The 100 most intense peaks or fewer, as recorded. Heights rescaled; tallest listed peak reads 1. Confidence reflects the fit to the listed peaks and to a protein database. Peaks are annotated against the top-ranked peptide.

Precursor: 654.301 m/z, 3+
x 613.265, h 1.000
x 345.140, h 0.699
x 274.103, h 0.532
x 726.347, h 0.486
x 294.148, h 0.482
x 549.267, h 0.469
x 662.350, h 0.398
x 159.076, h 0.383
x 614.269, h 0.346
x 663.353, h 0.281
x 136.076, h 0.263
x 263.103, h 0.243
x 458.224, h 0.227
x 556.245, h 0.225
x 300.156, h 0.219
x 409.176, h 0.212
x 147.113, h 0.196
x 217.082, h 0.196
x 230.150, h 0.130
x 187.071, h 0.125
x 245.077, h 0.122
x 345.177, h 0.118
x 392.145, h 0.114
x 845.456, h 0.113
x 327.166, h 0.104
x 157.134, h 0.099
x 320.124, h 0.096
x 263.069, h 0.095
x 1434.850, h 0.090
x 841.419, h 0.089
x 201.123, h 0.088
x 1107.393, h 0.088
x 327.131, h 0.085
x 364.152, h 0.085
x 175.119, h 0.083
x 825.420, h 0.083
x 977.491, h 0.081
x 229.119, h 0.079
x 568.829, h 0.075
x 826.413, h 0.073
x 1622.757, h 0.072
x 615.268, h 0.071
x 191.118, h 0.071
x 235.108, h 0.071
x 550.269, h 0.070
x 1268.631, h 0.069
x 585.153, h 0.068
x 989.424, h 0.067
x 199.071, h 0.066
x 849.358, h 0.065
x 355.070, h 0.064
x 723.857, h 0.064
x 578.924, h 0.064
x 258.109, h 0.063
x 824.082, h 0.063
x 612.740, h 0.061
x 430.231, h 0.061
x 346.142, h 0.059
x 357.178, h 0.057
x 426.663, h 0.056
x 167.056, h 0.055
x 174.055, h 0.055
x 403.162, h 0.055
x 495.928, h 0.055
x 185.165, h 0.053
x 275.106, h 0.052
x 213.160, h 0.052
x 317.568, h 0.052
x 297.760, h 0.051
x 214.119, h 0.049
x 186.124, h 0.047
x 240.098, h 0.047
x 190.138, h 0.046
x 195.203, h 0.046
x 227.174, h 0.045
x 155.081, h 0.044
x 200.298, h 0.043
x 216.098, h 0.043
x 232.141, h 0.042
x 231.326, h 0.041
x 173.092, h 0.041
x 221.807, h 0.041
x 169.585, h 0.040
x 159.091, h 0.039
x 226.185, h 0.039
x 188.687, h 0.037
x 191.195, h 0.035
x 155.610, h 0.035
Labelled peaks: 613.265 y5 | 345.140 b4 | 274.103 b3 | 726.347 y6 | 294.148 y2 | 549.267 y5-CH4SO | 662.350 y6-CH4SO | 159.076 b2 | 614.269 y5 M+1 | 663.353 y6-CH4SO M+1 | 263.103 int FD | 458.224 b5 | 556.245 y4 | 300.156 int DAI | 409.176 y3 | 147.113 y1 | 217.082 int SE | 230.150 y2-CH4SO | 187.071 int AD | 245.077 int DE | 345.177 y3-CH4SO | 392.145 y3-NH3 | 320.124 int GFD | 263.069 int DM[Oxidation] | 201.123 int EV-CO | 327.131 b4-H2O | 825.420 y7 | 977.491 y9-CH4SO | 229.119 int EV | 615.268 y5 M+2 | 235.108 int FD-CO | 550.269 y5-CH4SO M+1 | 989.424 b10-H2O | 199.071 int SE-H2O | 849.358 b8 | 258.109 int ADA | 430.231 a5 | 346.142 b4 M+1 | 185.165 int VL-CO | 275.106 b3 M+1 | 213.160 int VL
Putative peptide: SADAIFDEASEVLGFDM[Oxidation]K
Probability: 99%
Molecular formula: C85H129N19O32S
Monoisotopic mass: 1959.8772 Da
Matched intensity: 74%
Backbone bonds with an ion: 12 of 17
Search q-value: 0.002
Source protein: Malonyl CoA-acyl carrier protein transacylase (Cthe_0935, A3DDZ0)
Taxon: Acetivibrio thermocellus
Neutral mass: 1959.881 Da
Residues whose order the peaks leave open: S1-A2, F6-E8, A9-E11

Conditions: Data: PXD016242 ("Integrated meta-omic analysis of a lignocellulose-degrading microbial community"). Digestion was done with trypsin. Measured on Q Exactive (HCD).